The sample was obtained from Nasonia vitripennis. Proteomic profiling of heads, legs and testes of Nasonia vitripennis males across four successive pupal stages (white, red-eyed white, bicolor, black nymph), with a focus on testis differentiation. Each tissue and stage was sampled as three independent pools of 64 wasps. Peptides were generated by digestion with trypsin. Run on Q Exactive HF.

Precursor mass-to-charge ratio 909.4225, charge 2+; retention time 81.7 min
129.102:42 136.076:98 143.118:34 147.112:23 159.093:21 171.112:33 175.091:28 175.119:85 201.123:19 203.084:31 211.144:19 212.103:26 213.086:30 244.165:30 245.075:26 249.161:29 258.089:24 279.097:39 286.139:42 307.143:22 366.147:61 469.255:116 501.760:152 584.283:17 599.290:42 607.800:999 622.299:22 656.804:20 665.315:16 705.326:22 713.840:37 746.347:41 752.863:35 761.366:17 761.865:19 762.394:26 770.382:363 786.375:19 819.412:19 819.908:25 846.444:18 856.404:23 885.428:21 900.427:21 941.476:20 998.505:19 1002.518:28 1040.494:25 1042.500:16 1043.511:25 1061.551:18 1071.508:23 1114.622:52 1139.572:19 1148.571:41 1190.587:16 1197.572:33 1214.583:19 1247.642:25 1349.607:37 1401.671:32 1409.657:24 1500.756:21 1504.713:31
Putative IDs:
1) YDLPDPDVYRDFFR [very likely, 90%]
Modified residues: none | Calculated monoisotopic mass: 1816.8420 Da | Error: -6.4 ppm | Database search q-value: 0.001
Fragment matches:
ion	m/z
y9++	607.800
y12++	770.382
y7++	501.760
y3	469.255
imm. Y	136.076
y1	175.119
y9-NH3++	599.290
internal PDVYRD	746.347
b2	279.097
y11++	713.840
b11	1349.607
y9-NH3	1197.572
internal PD	213.086
y7	1002.518
y11-NH3	1409.657
y11-NH3++	705.326
y6-H2O	885.428
prec-H2O++	900.427
y10-NH3++	656.804
internal LP	211.144
y9	1214.583
y12-NH3++	761.865
y4	584.283
y10++	665.315